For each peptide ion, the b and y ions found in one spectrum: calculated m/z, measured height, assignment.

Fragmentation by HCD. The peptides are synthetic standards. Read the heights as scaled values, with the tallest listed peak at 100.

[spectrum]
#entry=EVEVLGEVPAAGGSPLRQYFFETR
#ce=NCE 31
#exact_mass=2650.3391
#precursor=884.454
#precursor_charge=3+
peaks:
175.119,6.2 "y1"
229.118,24.7 "b2"
276.167,17.3 "y2"
358.161,37.0 "b3"
457.229,12.3 "b4"
570.313,2.5 "b5"
627.335,2.5 "b6"
756.377,2.5 "b7"
779.394,3.7 "y13^2+"
814.913,2.5 "y14^2+"
850.431,1.2 "y15^2+"
898.958,72.9 "y16^2+"
948.492,28.4 "y17^2+"
990.468,1.2 "y7"
1013.013,13.6 "y18^2+"
1041.524,100.0 "y19^2+"
1098.066,50.6 "y20^2+"
1147.600,13.6 "y21^2+"
1212.121,8.6 "y22^2+"

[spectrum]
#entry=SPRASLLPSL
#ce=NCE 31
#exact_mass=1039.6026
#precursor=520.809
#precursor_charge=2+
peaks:
132.102,3.0 "y1"
185.092,16.0 "b2"
219.134,8.0 "y2"
316.187,47.0 "y3"
363.219,1.0 "b7^2+"
411.745,2.0 "b8^2+"
429.271,2.0 "y4"
499.262,2.0 "b5"
612.346,22.0 "b6"
725.430,100.0 "b7"
909.515,5.0 "b9"

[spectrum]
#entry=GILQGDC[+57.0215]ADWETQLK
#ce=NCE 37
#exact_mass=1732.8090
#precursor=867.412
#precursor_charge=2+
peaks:
147.113,28.0 "y1"
171.113,85.0 "b2"
260.197,46.0 "y2"
284.197,40.0 "b3"
388.255,24.0 "y3"
412.255,1.0 "b4"
489.303,100.0 "y4"
618.346,46.0 "y5"
804.425,61.0 "y6"
919.452,35.0 "y7"
990.489,23.0 "y8"
1150.520,22.0 "y9"
1265.547,11.0 "y10"
1322.568,49.0 "y11"
1450.627,4.0 "y12"

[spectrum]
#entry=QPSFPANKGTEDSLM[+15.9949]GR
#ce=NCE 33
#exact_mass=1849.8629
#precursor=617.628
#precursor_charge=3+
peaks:
175.119,7.0 "y1"
226.119,24.0 "b2"
232.140,5.0 "y2"
379.176,12.0 "y3"
492.260,7.0 "y4"
555.266,13.0 "y10^2+"
579.292,25.0 "y5"
612.288,33.0 "y11^2+"
628.309,2.0 "b6"
647.806,12.0 "y12^2+"
694.319,20.0 "y6"
696.333,100.0 "y13^2+"
769.867,6.0 "y14^2+"
813.383,18.0 "y15^2+"
823.361,20.0 "y7"
924.409,14.0 "y8"
981.431,51.0 "y9"
1109.526,3.0 "y10"
1223.568,3.0 "y11"

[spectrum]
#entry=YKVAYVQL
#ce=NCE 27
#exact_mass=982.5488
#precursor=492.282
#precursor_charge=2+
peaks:
132.102,52.0 "y1"
260.160,43.0 "y2"
292.166,25.0 "b2"
313.171,5.0 "b5^2+"
359.229,12.0 "y3"
362.705,15.0 "b6^2+"
391.234,8.0 "b3"
426.734,18.0 "b7^2+"
462.271,26.0 "b4"
522.292,7.0 "y4"
593.329,1.0 "y5"
625.334,76.0 "b5"
692.398,4.0 "y6"
724.403,100.0 "b6"
820.493,5.0 "y7"
852.461,44.0 "b7"

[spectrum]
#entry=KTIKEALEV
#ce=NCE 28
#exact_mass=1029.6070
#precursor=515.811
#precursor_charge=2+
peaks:
118.086,43.3 "y1"
230.150,9.3 "b2"
247.129,28.9 "y2"
343.234,18.6 "b3"
360.213,7.2 "y3"
392.750,9.3 "b7^2+"
401.239,3.1 "y7^2+"
431.250,2.1 "y4"
457.271,100.0 "b8^2+"
471.329,10.3 "b4"
560.293,3.1 "y5"
600.372,8.2 "b5"
671.409,20.6 "b6"
688.388,18.6 "y6"
784.493,90.7 "b7"
801.472,45.4 "y7"
902.519,72.2 "y8"
913.535,75.2 "b8"

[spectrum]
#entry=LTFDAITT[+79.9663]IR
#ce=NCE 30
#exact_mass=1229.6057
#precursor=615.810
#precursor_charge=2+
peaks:
175.119,41.0 "y1"
215.139,83.0 "b2"
288.203,57.0 "y2"
477.234,14.0 "b4"
548.271,20.0 "b5"
570.265,72.0 "y4"
661.356,14.0 "b6"
683.349,47.0 "y5"
754.386,73.0 "y6"
869.413,87.0 "y7"
1016.481,100.0 "y8"
1117.529,14.0 "y9"

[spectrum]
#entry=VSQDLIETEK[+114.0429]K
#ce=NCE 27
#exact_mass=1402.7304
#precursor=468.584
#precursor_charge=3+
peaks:
147.113,4.0 "y1"
187.108,15.0 "b2"
310.174,8.0 "y4^2+"
315.166,3.0 "b3"
374.695,3.0 "y5^2+"
389.251,28.0 "y2"
430.193,27.0 "b4"
431.237,3.0 "y6^2+"
518.293,19.0 "y3"
543.277,52.0 "b5"
545.293,4.0 "y8^2+"
609.322,6.0 "y9^2+"
619.341,82.0 "y4"
652.838,18.0 "y10^2+"
656.361,12.0 "b6"
748.384,100.0 "y5"
785.404,2.0 "b7"
861.468,25.0 "y6"
974.552,6.0 "y7"
1089.579,13.0 "y8"

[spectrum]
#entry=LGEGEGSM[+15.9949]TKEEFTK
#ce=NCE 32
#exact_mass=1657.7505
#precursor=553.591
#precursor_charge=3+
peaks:
147.113,20.0 "y1"
171.113,42.0 "b2"
248.160,17.0 "y2"
300.155,8.0 "b3"
357.177,2.0 "b4"
395.229,12.0 "y3"
441.732,2.0 "y7^2+"
515.250,4.0 "y8^2+"
524.271,7.0 "y4"
558.766,9.0 "y9^2+"
587.276,38.0 "y10^2+"
651.798,8.0 "y11^2+"
653.314,12.0 "y5"
680.308,71.0 "y12^2+"
744.830,29.0 "y13^2+"
773.341,100.0 "y14^2+"
781.409,6.0 "y6"
882.457,8.0 "y7"
1029.492,4.0 "y8"
1116.524,2.0 "y9"
1173.546,8.0 "y10"

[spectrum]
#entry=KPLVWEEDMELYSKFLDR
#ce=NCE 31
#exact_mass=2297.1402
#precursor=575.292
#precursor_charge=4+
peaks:
175.119,45.0 "y1"
226.155,17.0 "b2"
290.146,8.0 "y2"
312.697,10.0 "b5^2+"
339.239,20.0 "b3"
339.700,4.0 "y5^2+"
377.218,5.0 "b6^2+"
383.216,16.0 "y6^2+"
403.230,16.0 "y3"
434.557,5.0 "y10^3+"
438.307,100.0 "b4"
464.748,44.0 "y7^2+"
499.253,7.0 "b8^2+"
521.290,52.0 "y8^2+"
550.298,38.0 "y4"
564.773,3.0 "b9^2+"
585.811,60.0 "y9^2+"
624.387,72.0 "b5"
651.332,58.0 "y10^2+"
678.393,24.0 "y5"
685.837,3.0 "b11^2+"
708.845,81.0 "y11^2+"
753.429,50.0 "b6"
765.425,58.0 "y6"
773.366,64.0 "y12^2+"
837.888,21.0 "y13^2+"
882.472,8.0 "b7"
928.489,52.0 "y7"
997.499,16.0 "b8"
1041.573,21.0 "y8"
1170.615,7.0 "y9"

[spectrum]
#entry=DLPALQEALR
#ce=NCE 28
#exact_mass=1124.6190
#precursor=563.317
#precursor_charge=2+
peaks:
229.118,4.0 "b2"
359.240,1.0 "y3"
397.208,2.0 "b4"
449.261,100.0 "y8^2+"
488.283,3.0 "y4"
616.341,6.0 "y5"
729.425,6.0 "y6"
800.462,4.0 "y7"
897.515,12.0 "y8"